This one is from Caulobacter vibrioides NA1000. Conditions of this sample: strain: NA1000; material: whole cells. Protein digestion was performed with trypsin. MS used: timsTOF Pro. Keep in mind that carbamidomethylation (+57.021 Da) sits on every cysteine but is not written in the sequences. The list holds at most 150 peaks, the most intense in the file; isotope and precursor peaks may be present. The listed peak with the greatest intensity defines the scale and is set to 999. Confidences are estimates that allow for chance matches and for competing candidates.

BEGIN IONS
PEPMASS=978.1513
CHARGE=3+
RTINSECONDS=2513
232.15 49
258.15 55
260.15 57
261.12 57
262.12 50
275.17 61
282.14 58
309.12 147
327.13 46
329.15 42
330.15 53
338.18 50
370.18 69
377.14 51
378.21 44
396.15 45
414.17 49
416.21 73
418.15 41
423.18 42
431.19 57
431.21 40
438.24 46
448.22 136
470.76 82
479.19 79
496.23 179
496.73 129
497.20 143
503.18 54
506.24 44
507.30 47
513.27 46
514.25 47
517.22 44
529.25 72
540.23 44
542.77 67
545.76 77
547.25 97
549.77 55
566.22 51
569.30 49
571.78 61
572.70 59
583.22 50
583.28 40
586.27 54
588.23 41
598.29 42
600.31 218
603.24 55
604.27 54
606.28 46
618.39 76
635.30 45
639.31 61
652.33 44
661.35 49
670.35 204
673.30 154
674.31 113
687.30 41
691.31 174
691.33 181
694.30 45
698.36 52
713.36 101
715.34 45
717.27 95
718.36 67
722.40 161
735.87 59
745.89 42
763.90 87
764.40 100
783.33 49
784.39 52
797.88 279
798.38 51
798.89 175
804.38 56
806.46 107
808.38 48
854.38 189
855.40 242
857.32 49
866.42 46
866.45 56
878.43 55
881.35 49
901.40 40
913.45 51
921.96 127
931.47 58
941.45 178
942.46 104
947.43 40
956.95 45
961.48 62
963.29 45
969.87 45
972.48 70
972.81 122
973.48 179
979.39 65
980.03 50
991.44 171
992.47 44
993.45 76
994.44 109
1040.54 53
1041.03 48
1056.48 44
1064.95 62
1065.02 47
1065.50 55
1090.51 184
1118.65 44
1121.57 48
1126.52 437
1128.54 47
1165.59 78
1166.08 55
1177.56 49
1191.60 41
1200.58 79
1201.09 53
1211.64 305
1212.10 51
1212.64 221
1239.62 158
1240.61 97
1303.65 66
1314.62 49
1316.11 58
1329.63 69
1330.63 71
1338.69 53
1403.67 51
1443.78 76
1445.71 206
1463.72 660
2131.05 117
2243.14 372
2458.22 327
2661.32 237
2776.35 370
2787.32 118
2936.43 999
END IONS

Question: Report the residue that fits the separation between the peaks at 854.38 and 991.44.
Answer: The gap is 137.06, which matches histidine (H), residue mass 137.06.

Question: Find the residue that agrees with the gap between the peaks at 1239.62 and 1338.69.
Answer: gap=99.07; residue=valine (V); residue mass=99.07

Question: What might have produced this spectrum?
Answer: GVDGFGASLHNAIVMPYIVHYGTEEQK (near certain)

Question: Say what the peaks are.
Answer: 258.15 [y2-NH3+], 275.17 [y2+], 329.15 [b4+], 338.18 [int(SLH)], 377.14 [int(DGFG)], 496.23 [y8++], 545.76 [y9++], 586.27 [b7-H2O+], 604.27 [b7+], 673.30 [b8-H2O+], 674.31 [b8-H2O+ M+1], 691.31 [b8+], 691.33 [y6+], 797.88 [y13++], 798.38 [y13++ M+1], 804.38 [b9+], 854.38 [y7+], 913.45 [b18-NH3++], 921.96 [b18++], 941.45 [b10+], 942.46 [b10+ M+1], 972.48 [prec-NH3+++], 972.81 [prec-NH3+++ M+1], 991.44 [y8+], 1065.02 [y18++], 1090.51 [y9+], 1121.57 [b21++], 1126.52 [b12+], 1191.60 [b23-H2O++], 1200.58 [b23++], 1201.09 [b23++ M+1], 1239.62 [b13+], 1329.63 [b25++], 1338.69 [b14+], 1445.71 [y12-H2O+], 1463.72 [y12+], 2661.32 [y24+], 2776.35 [y25+]

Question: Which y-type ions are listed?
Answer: y2, y6, y7, y8, y9, y12, y13, y18, y24 and y25.